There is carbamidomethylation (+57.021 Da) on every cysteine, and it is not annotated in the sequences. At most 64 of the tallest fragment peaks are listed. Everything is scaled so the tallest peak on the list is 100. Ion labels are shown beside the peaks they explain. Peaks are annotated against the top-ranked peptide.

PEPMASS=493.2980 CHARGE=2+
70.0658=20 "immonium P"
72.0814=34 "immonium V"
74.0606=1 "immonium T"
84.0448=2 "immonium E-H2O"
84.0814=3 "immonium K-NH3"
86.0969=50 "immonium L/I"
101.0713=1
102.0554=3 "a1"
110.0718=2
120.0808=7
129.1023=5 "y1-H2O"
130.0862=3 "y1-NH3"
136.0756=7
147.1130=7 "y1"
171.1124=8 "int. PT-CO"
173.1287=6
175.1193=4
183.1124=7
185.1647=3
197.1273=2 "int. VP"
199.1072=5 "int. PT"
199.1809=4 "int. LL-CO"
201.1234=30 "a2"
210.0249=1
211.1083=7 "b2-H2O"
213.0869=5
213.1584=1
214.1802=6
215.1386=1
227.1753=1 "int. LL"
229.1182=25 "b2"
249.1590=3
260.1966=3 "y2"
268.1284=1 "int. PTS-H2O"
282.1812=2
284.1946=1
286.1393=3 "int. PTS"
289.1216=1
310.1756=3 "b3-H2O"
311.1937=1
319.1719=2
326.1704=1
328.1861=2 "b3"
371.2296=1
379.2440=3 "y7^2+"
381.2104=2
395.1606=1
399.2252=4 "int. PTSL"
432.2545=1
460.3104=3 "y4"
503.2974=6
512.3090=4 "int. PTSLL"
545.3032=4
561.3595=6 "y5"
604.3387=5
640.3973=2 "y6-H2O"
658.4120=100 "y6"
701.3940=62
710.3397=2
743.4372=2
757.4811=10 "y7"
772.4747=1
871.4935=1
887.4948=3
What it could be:
1. EVVPTSLLK	99%
Modifications: none | Elemental formula: C45H80N10O14 | Precursor error: -4.2 ppm | Explained intensity: 69% | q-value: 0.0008

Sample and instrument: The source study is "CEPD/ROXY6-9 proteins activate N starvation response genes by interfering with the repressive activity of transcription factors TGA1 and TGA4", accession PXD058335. Organism of origin: Arabidopsis thaliana. Conditions of this sample: strain: Col-0; material: root; treatment: biotin 150 µM, 1 h; extract: streptavidin pull-down of biotinylated proteins. Enzymatic digestion was performed using trypsin. Which instrument? Q Exactive HF. Multiply charged fragments may be listed at their singly charged m/z, since the data were charge-deconvoluted.